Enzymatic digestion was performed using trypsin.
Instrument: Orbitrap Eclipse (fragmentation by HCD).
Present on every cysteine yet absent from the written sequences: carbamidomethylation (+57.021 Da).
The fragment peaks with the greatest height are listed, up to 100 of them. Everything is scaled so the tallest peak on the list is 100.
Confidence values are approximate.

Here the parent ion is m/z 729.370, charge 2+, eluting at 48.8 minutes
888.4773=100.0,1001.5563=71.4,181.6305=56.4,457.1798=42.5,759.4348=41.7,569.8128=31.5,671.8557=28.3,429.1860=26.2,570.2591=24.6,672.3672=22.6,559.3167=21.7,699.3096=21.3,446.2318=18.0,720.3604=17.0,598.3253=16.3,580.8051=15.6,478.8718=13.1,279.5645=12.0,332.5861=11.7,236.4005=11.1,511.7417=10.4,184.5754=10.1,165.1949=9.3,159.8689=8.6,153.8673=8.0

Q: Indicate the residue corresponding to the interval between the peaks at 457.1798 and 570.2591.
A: The gap is 113.0793, which matches leucine or isoleucine (L/I), residue mass 113.0841.

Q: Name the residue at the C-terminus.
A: That is arginine (R).

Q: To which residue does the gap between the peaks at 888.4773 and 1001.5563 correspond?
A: The gap amounts to 113.0790; the matching residue is leucine or isoleucine (L/I) at residue mass 113.0841.

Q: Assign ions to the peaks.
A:
* 446.2318 = y4+
* 559.3167 = y5+ +L
* 759.4348 = y7+ +SI
* 888.4773 = y8+ +E
* 1001.5563 = y9+ +L
* 569.8128 = y10++ +H
* 598.3253 = y11++ +G
* 671.8557 = y12++ +F
* 457.1798 = b4+
* 570.2591 = b5+ +L
* 699.3096 = b6+ +E
* 429.1860 = a4+
* 720.3604 = precursor-H2O++

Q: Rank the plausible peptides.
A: DFGHLESILSSPR - 99%

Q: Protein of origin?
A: Oxysterol-binding protein homolog 1 (SWH1, P35845), residues 170 to 182.

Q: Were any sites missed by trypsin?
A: There are none.

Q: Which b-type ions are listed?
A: b4, b5 and b6.

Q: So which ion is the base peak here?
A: The m/z 888.4773 peak is y8+, meaning the last 8 residues (ESILSSPR), charge 1+.